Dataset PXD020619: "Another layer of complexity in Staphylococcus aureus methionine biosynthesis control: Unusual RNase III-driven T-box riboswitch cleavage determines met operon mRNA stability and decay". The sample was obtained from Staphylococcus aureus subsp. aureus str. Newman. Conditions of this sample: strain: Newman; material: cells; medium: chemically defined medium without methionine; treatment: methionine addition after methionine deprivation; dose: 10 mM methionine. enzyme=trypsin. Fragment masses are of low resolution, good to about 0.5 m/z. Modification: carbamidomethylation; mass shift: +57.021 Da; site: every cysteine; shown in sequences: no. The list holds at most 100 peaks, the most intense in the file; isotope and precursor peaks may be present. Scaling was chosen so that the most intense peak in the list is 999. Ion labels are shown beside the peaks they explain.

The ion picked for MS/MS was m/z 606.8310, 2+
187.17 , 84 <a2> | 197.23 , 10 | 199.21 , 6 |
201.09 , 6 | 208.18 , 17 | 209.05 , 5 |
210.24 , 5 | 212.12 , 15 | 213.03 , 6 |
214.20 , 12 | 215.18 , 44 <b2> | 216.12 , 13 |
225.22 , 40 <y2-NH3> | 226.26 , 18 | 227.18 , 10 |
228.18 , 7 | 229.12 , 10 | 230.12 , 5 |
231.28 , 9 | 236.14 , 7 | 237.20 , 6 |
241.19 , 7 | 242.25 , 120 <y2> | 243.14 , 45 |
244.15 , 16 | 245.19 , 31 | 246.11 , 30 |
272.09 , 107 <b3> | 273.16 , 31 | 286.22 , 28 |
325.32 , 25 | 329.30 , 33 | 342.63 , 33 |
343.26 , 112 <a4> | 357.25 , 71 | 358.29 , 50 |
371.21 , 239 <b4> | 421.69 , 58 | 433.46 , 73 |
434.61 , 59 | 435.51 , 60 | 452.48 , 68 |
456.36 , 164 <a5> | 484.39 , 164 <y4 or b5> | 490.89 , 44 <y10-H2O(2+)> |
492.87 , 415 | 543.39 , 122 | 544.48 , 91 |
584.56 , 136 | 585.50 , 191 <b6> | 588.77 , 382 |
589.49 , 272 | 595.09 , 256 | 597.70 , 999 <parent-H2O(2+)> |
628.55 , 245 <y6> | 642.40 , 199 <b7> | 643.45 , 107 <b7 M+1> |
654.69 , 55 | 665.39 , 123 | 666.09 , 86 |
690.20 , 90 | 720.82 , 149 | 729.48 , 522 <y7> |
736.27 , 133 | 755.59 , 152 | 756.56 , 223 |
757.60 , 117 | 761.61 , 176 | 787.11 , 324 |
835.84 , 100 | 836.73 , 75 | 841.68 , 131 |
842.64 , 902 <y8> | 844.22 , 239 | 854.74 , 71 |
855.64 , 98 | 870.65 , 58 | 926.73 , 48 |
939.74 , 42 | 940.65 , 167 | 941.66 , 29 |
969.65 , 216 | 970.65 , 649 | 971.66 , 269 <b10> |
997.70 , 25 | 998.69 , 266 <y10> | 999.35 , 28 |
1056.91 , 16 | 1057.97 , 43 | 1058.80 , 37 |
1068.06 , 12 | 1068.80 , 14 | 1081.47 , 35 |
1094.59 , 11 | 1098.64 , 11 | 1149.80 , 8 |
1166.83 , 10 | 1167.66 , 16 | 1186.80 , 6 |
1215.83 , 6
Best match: DVGVITGSEISK[Label:13C(6)15N(2)] [99%]
Modified residues: a heavy SILAC label on K12 | Monoisotopic mass: 1211.6489 Da | Precursor error: -1.2 ppm | Share of listed intensity explained: 43% | Backbone bonds with an ion: 7 of 11 | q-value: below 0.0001 | From protein: Glutamate synthase, large subunit (gltB, A0A0H3KEH4) | Observed mass: 1211.647 Da